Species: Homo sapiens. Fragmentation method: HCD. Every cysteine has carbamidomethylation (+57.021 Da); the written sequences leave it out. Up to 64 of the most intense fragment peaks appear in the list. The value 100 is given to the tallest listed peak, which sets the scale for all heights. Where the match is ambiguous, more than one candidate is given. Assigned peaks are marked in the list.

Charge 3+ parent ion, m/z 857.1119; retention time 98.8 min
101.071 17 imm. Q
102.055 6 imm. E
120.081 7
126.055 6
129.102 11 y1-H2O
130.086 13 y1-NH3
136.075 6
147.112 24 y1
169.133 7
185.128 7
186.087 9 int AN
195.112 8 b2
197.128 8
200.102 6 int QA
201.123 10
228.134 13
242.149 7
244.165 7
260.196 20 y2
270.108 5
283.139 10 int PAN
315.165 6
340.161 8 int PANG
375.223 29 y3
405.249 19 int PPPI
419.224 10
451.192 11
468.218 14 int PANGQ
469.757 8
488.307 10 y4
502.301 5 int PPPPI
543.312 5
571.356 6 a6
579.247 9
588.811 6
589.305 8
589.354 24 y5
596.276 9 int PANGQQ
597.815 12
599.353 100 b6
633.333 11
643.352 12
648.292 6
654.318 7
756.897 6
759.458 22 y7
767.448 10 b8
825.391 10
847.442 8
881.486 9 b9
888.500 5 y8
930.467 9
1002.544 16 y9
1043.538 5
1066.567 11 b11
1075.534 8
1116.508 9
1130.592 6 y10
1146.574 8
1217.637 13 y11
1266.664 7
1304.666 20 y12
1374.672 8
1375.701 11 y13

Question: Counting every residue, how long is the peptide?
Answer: Peptide length = 25 residues.

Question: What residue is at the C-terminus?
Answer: It is lysine (K).

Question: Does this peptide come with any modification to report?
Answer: No, nothing to report.

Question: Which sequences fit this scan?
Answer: PPPPPIPANGQQASSQNEGLTIDLK (confidence 99%)

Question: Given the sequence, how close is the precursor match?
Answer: Calculated m/z 857.1134 implies an error of -1.8 ppm.

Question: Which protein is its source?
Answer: Non-POU domain-containing octamer-binding protein (NONO, Q15233), residues 36 to 60.

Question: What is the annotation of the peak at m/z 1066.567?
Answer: The ion at m/z 1066.567 is b11, corresponding to the first 11 residues (PPPPPIPANGQ), charge 1+.